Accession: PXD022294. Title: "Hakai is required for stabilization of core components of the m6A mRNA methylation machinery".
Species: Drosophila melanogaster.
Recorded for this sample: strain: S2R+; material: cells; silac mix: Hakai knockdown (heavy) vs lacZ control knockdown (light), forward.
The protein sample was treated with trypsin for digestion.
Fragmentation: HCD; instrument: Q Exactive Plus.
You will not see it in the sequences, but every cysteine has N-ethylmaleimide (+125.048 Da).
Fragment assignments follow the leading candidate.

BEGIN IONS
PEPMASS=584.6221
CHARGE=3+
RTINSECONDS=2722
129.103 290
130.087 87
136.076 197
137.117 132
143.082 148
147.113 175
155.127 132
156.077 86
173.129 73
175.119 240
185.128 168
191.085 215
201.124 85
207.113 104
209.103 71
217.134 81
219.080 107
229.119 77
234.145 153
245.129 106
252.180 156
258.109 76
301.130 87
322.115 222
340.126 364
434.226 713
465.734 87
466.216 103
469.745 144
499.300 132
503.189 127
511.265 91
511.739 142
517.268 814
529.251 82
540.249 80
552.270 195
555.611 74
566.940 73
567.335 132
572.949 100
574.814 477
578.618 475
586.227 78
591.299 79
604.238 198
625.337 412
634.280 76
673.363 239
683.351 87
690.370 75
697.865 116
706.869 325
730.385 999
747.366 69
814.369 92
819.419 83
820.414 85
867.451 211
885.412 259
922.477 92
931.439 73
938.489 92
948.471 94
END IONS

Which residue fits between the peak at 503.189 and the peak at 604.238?
The match is threonine (T): gap 101.049, residue mass 101.048.

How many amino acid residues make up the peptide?
The peptide has 16 residues.

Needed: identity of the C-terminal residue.
R, that is, arginine.

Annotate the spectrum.
y1 +R at 175.119; y4 +PLN at 499.300; y6 +SS at 673.363; y7 +G at 730.385; y8 +H at 867.451; y8^2 at 434.226; y9 +A at 938.489; y9^2 at 469.745; y11^2 +PL at 574.814; y12^2 +T at 625.337; y13^2 +Y at 706.869; y14^3 +H at 517.268; y15^3 +N[Deamidated] at 555.611; b3 +SN[Deamidated]H at 340.126; b4 +Y at 503.189; b5 +T at 604.238; b7 +PL at 814.369; b8 +A at 885.412; b9^2 +H at 511.739; b10^2 +G at 540.249; y13-18^2 at 697.865; b3-18 at 322.115; b5-18 at 586.227; precursor-18^3 at 578.618; int LA at 185.128; int AH at 209.103; int HY at 301.130; imm(Y) at 136.076

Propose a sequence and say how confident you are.
SN[Deamidated]HYTPLAHGSSPLNR
How sure: 95%